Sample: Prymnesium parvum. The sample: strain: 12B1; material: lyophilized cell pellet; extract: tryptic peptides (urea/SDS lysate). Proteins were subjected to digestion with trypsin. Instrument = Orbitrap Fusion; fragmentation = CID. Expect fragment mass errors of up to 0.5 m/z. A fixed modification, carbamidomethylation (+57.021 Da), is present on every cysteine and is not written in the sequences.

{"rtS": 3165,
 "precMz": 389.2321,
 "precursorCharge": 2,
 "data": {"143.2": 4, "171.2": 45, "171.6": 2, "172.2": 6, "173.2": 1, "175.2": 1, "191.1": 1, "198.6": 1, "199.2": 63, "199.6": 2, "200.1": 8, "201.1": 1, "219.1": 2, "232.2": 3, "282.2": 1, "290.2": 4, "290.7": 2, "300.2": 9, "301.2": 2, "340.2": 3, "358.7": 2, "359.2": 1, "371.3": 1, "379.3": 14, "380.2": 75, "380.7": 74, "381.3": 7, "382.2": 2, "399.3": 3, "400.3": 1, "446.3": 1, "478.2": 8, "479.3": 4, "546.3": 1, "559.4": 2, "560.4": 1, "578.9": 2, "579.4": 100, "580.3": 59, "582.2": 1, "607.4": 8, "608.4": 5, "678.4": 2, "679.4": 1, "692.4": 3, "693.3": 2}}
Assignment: VVTVFGR
Estimated confidence: very strong, 99%
Formula: C36H60N10O9
Matched intensity: 60%
Neutral mass: 776.450 Da
Fragment annotation: 232.2 y2; 379.3 y3; 478.2 y4; 579.4 y5; 290.2 y5^2; 199.2 b2; 300.2 b3; 399.3 b4; 171.2 a2; 380.2 precursor-H2O^2; 400.3 b4+i